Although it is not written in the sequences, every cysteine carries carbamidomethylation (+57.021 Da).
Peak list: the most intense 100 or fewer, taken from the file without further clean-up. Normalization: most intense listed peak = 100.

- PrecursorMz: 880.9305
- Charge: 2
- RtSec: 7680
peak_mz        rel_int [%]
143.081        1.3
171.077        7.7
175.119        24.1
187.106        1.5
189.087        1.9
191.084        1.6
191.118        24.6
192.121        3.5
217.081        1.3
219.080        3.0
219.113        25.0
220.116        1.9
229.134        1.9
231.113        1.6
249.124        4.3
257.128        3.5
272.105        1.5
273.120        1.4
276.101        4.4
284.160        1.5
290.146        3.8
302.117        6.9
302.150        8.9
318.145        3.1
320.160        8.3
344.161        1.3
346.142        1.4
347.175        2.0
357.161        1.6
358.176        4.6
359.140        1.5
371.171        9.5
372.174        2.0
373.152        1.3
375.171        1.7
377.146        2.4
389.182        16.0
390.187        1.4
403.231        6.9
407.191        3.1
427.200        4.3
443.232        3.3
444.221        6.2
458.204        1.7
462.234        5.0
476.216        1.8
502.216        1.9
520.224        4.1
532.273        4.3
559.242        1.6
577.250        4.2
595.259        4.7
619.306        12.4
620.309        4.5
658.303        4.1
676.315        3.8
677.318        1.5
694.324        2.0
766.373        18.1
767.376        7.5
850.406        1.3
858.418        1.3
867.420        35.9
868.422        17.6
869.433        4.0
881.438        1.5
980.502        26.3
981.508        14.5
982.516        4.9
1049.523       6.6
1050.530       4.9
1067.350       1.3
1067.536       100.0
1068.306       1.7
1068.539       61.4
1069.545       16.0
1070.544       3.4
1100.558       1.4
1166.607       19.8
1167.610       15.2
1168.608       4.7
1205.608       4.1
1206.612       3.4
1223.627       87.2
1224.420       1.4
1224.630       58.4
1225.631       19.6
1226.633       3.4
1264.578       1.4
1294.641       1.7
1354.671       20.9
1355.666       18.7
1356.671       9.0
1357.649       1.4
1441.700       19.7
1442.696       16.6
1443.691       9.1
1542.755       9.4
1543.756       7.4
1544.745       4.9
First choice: AFTSMGVSLTFSELDR
Match probability: 99%
Next best: none in contention
Formula: C77H121N19O26S
Theoretical neutral mass: 1759.8451 Da
Source protein: Long-chain-fatty-acid--CoA ligase (fadD, Q6MM42)
Protein positions: 41-56
Observed mass: 1759.846 Da
Stretches of unproven order: A1-F2
Peak identities:
ion	m/z
internal TS-H2O	171.077
y1	175.119
internal VS	187.106
internal TS	189.087
internal SM-CO	191.084
a2	191.118
a2 13C	192.121
internal SE	217.081
internal SM	219.080
b2	219.113
b2 13C	220.116
internal FT-H2O	231.113
internal FT	249.124
y2-NH3	273.120
internal SMG	276.101
y2	290.146
b3-H2O	302.150
b3	320.160
internal SMGV	375.171
b4-H2O	389.182
b4-H2O 13C	390.187
y3	403.231
b4	407.191
b5-H2O	520.224
y4	532.273
b6-H2O	577.250
b6	595.259
y5	619.306
y5 13C	620.309
b7-H2O	676.315
b7-H2O 13C	677.318
b7	694.324
y6	766.373
y6 13C	767.376
y7	867.420
y7 13C	868.422
y7 13C2	869.433
y8	980.502
y8 13C	981.508
y8 13C2	982.516
y9-H2O	1049.523
y9-H2O 13C	1050.530
y9	1067.536
y9 13C	1068.539
y9 13C2	1069.545
y9 13C3	1070.544
y10	1166.607
y10 13C	1167.610
y10 13C2	1168.608
y11-H2O	1205.608
y11-H2O 13C	1206.612
y11	1223.627
y11 13C	1224.630
y11 13C2	1225.631
y11 13C3	1226.633
y12	1354.671
y12 13C	1355.666
y12 13C2	1356.671
y13	1441.700
y13 13C	1442.696
y13 13C2	1443.691
y14	1542.755
y14 13C	1543.756

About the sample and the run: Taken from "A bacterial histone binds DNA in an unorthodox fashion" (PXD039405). Sample conditions: organism: Bdellovibrio bacteriovorus; material: cells; extract: whole cell extract; method: Q Exactive, HCD, 120 min gradient. Protease: trypsin. MS2 fragmentation method: HCD.